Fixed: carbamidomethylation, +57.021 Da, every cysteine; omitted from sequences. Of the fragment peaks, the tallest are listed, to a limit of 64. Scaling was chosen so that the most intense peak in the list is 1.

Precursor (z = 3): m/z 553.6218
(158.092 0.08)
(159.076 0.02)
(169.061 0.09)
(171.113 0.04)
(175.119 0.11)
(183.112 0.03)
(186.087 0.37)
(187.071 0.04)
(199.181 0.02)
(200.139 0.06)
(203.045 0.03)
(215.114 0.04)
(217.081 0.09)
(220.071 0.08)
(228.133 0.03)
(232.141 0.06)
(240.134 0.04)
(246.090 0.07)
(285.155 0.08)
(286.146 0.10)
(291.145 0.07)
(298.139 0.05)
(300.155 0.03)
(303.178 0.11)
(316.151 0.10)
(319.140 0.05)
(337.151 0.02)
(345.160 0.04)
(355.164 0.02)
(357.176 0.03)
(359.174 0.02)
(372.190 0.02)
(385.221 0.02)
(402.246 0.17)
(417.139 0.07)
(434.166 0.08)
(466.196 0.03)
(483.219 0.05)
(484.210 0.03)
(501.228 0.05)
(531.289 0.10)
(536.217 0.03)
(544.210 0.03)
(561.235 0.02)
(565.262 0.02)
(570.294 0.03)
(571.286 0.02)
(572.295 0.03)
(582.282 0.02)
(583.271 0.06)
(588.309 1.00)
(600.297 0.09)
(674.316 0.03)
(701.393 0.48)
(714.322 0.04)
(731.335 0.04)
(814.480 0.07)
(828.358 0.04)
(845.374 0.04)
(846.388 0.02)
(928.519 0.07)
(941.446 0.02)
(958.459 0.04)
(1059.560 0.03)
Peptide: ANVSEVMNIIGEVAGR (prob. 0.99)
PTMs: none
Elemental formula: C69H119N21O24S
Monoisotopic mass: 1657.8458 Da
Matched intensity: 83%
Bond coverage: 14 of 15
Protein match: Ribose-phosphate pyrophosphokinase (prs, Q1LRQ1)
Species: Cupriavidus metallidurans
Measured neutral mass: 1657.844 Da
Residues whose order the peaks leave open: A1-N2
Fragment assignments:
158.092,a2
159.076,internal-GE-CO
169.061,b2-NH3
171.113,internal-IG
175.119,y1
186.087,b2
187.071,internal-GE
200.139,internal-NI-CO
215.114,y2-NH3
217.081,internal-SE
228.133,internal-NI
232.141,y2
246.090,internal-MN
285.155,b3
298.139,internal-VSE-H2O
300.155,internal-IGE
303.178,y3
316.151,internal-VSE
345.160,internal-VMN
355.164,b4-NH3
357.176,internal-GEVA
359.174,internal-MNI
372.190,b4
385.221,y4-NH3
402.246,y4
483.219,b5-H2O
501.228,b5
531.289,y5
570.294,y6-H2O
571.286,y6-NH3
582.282,b6-H2O
583.271,b6-NH3
588.309,y6
600.297,b6
701.393,y7
731.335,b7
814.480,y8
828.358,b8-NH3
845.374,b8
928.519,y9
941.446,b9-NH3
958.459,b9
1059.560,y10

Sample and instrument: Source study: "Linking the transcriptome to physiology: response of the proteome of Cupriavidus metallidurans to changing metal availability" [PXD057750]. Sampled organism(s): Cupriavidus metallidurans CH34. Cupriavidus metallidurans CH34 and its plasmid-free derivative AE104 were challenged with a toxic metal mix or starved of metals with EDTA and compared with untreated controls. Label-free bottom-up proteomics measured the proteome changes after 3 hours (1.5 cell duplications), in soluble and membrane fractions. Conditions of this sample: medium: Tris-buffered mineral salt medium with sodium gluconate. The protease here was trypsin. The measurements used Orbitrap Exploris 480 as the mass spectrometer and HCD for fragmentation.